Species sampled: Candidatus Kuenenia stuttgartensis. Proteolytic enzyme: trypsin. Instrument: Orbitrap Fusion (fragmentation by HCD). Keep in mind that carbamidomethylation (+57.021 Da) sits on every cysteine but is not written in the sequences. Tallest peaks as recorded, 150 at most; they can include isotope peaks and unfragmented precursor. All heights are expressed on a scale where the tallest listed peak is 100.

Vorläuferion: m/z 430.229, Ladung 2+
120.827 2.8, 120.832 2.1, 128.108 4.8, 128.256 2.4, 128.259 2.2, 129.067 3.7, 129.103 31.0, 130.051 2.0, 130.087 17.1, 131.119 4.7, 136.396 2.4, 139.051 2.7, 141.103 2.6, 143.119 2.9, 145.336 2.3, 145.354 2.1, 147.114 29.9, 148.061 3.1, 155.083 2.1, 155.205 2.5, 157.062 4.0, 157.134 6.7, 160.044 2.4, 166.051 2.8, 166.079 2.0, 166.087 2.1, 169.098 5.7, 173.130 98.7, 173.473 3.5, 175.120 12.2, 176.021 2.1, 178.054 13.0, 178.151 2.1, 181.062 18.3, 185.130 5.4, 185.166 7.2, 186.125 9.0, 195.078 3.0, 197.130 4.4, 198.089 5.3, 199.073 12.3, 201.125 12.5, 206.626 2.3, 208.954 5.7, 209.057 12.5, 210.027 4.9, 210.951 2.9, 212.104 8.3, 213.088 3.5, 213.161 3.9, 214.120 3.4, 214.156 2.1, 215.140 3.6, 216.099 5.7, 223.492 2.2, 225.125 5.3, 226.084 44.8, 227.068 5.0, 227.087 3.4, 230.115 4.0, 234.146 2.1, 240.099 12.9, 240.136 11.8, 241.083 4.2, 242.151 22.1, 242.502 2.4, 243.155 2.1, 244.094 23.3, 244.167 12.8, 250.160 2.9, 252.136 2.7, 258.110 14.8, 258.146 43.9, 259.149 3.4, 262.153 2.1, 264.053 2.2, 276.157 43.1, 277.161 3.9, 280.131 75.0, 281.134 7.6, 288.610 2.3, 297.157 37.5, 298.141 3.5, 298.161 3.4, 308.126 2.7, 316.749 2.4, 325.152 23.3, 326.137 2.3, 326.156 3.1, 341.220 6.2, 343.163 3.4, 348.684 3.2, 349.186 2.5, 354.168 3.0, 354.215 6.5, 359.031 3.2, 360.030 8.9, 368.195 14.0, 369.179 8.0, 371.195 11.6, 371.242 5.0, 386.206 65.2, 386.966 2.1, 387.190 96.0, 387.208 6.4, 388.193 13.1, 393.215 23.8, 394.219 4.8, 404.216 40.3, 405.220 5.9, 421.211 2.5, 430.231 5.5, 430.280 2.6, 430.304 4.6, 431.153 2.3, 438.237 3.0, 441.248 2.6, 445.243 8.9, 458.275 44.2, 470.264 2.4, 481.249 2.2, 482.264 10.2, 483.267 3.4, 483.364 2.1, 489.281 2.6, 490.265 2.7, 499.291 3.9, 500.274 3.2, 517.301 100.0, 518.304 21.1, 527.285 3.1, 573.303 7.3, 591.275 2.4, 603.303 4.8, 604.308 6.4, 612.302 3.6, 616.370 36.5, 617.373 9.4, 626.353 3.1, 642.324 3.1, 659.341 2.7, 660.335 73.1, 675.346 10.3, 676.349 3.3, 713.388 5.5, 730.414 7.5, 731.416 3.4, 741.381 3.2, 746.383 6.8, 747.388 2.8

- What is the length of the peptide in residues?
  Residues: 7.

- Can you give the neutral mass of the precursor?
  Multiplying (m/z − 1.00728) by 2 gives a neutral mass of 858.443 Da.

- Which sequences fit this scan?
    ENVLQEK | 99%

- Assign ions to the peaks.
  517.30	y4
387.19	y3-NH3
386.21	y3-H2O
226.08	b2-H2O
258.15	y2-H2O
276.16	y2
404.22	y3
616.37	y5
129.10	y1-H2O
147.11	y1
244.09	b2
325.15	b3-H2O
242.15	internal-LQ
518.30	y4+i
130.09	y1-NH3
258.11	internal-QE
388.19	y3-NH3+i
240.10	internal-QE-H2O
371.20	internal-LQE
617.37	y5+i
186.13	internal-NV-CO
730.41	y6
185.17	internal-VL-CO
387.21	y3-H2O+i
341.22	internal-VLQ
405.22	y3+i
216.10	a2
713.39	y6-NH3
430.23	precursor^2
227.07	b2-NH3
230.12	internal-QE-CO
499.29	y4-H2O
213.16	internal-VL
277.16	y2+i
343.16	b3
227.09	b2-H2O+i
214.12	internal-NV
259.15	y2-H2O+i
731.42	y6+i
500.27	y4-NH3
326.16	b3-H2O+i
438.24	b4-H2O
470.26	internal-VLQE
326.14	b3-NH3
243.16	internal-LQ+i
214.16	internal-LQ-CO

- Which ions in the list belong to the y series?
  y1, y2, y3, y4, y5 and y6.

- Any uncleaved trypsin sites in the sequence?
  Missed cleavages: none.

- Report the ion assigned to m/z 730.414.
  m/z 730.414: y6, the last 6 residues (NVLQEK), charge 1+.